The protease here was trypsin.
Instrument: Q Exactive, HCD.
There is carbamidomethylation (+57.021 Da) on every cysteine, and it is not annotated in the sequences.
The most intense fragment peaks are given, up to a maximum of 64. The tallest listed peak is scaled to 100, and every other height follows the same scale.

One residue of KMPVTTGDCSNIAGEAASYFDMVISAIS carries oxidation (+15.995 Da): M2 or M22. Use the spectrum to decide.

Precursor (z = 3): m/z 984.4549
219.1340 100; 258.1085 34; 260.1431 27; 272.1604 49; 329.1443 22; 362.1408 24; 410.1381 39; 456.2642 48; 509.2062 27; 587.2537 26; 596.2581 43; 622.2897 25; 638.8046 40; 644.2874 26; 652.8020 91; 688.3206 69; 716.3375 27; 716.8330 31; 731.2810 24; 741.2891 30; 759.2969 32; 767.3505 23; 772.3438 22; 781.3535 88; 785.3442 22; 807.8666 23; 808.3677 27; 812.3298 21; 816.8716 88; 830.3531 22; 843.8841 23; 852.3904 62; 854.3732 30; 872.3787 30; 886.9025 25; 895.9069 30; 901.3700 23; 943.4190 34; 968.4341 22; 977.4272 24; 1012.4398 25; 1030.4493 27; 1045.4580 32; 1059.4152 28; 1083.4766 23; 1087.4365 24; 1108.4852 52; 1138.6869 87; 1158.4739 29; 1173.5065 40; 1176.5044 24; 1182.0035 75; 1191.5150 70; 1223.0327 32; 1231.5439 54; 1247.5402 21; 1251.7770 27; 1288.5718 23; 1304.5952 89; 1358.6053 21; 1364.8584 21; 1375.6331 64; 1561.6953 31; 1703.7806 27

Position of the modification: M22. Written out: KMPVTTGDCSNIAGEAASYFDM[+15.9949]VISAIS. M22 fits b12²⁺ at 652.8020, b15²⁺ at 781.3535 and b12 at 1304.5952; the alternative, M2, fails to.

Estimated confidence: firm
Assigned peaks: 219.1340 is y2 | 258.1085 is int(AGE) | 260.1431 is b2 | 272.1604 is y3-H2O | 329.1443 is int(AGEA) | 362.1408 is int(DM[+15.9949]V) | 410.1381 is int(FDM[+15.9949]) | 456.2642 is b4 | 509.2062 is int(FDM[+15.9949]V) | 587.2537 is b11-H2O²⁺ | 596.2581 is b11²⁺ | 644.2874 is b12-NH3²⁺ | 652.8020 is b12²⁺ | 688.3206 is b13²⁺ | 716.8330 is b14²⁺ | 772.3438 is b15-H2O²⁺ | 781.3535 is b15²⁺ | 807.8666 is b16-H2O²⁺ | 808.3677 is b16-H2O²⁺ M+1 | 816.8716 is b16²⁺ | 843.8841 is b17-NH3²⁺ | 852.3904 is b17²⁺ | 886.9025 is b18-H2O²⁺ | 895.9069 is b18²⁺ | 968.4341 is b19-H2O²⁺ | 1108.4852 is b21²⁺ | 1173.5065 is b11-H2O | 1182.0035 is b22²⁺ | 1191.5150 is b11 | 1223.0327 is b23-NH3²⁺ | 1231.5439 is b23²⁺ | 1304.5952 is b12 | 1358.6053 is b13-NH3 | 1375.6331 is b13 | 1561.6953 is b15 | 1703.7806 is b17